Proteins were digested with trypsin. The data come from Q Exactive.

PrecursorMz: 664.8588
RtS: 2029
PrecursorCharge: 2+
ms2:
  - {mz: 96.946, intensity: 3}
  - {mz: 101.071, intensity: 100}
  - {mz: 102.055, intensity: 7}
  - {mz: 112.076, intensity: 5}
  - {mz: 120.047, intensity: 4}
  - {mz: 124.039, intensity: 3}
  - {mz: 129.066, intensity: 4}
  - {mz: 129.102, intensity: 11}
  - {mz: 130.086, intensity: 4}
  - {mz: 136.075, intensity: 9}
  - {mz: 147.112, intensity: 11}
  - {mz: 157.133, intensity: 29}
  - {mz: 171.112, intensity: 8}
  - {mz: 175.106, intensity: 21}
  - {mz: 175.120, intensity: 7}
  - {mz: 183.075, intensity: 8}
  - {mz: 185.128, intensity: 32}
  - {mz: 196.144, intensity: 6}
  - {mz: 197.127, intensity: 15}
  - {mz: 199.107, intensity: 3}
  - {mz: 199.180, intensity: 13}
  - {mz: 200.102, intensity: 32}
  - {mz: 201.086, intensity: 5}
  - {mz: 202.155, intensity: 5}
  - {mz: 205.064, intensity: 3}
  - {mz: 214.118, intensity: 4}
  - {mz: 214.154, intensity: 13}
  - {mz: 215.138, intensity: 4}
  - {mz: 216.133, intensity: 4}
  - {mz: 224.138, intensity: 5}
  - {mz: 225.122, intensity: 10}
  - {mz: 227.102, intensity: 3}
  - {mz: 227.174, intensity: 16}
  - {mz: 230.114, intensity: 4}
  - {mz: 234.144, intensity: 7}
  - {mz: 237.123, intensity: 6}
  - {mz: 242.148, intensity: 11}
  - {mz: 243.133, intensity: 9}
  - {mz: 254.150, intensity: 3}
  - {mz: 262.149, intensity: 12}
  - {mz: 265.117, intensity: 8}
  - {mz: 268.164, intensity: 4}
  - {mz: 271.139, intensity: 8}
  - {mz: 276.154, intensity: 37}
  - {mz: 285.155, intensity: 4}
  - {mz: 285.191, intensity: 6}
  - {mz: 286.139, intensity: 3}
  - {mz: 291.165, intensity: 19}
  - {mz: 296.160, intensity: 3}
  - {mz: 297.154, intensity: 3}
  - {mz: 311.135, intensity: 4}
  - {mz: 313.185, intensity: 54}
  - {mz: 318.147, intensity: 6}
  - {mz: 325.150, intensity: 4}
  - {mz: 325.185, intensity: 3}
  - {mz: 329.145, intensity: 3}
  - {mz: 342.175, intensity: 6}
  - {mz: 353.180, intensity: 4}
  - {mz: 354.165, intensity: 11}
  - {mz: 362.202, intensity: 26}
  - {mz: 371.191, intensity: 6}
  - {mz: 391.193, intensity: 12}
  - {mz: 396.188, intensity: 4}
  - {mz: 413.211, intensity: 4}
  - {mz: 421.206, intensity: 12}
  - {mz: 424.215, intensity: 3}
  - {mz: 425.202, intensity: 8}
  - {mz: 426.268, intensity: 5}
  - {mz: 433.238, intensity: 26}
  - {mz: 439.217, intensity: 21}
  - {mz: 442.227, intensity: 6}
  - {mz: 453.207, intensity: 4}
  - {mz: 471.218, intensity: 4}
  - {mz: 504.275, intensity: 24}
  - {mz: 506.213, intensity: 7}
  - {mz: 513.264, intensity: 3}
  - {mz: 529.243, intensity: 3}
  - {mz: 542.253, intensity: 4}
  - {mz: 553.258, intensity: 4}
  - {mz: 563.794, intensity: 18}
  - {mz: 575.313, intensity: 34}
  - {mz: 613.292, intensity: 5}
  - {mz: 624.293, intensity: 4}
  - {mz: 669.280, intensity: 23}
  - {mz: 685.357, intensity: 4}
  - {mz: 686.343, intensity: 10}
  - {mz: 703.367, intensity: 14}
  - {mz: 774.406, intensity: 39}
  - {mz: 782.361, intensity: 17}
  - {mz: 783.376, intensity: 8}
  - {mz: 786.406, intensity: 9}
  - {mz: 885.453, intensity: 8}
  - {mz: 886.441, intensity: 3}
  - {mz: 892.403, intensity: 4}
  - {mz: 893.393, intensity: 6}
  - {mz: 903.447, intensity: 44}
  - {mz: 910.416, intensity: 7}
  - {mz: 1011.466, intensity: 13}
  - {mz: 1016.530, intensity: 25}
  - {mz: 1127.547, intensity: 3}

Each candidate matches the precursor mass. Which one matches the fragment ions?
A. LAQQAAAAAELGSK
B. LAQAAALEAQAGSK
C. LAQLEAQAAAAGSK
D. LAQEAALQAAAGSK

Result: C, LAQLEAQAAAAGSK.

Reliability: very strong
Fragment matches: 101.071 -> Imm-Q; 313.185 -> b3; 903.447 -> y10; 774.406 -> y9; 575.313 -> y7; 200.102 -> AQ internal; 185.128 -> b2; 157.133 -> a2; 362.202 -> y4; 433.238 -> y5; 1016.530 -> y11; 504.275 -> y6; 291.165 -> y3; 563.794 -> y12-H2O^2; 703.367 -> y8; 214.154 -> QL-CO internal; 129.102 -> y1-H2O; 242.148 -> QL internal; 147.112 -> y1; 686.343 -> y8-NH3; 225.122 -> LE-H2O internal; 243.133 -> LE internal; 183.075 -> EA-H2O internal; 271.139 -> AQA internal; 234.144 -> y2; 102.055 -> Imm-E; 285.191 -> a3; 371.191 -> QLE internal; 342.175 -> AQAA internal; 442.227 -> AQLE internal; 201.086 -> EA internal; 426.268 -> b4; 130.086 -> y1-NH3; 129.066 -> AG internal; 311.135 -> EAQ-H2O internal; 685.357 -> y8-H2O; 285.155 -> AAAA internal; 214.118 -> AAA internal; 353.180 -> QLE-H2O internal; 215.138 -> LE-CO internal; 216.133 -> y2-H2O; 329.145 -> EAQ internal; 296.160 -> b3-NH3
Likely co-fragmented peptide: LGM[Oxidation]TQIYDESR/2 at m/z 664.81, with 171.112 -> b2; 262.149 -> y2; 318.147 -> b3; 391.193 -> y3; 669.280 -> y5; 782.361 -> y6; 910.416 -> y7; 1011.466 -> y8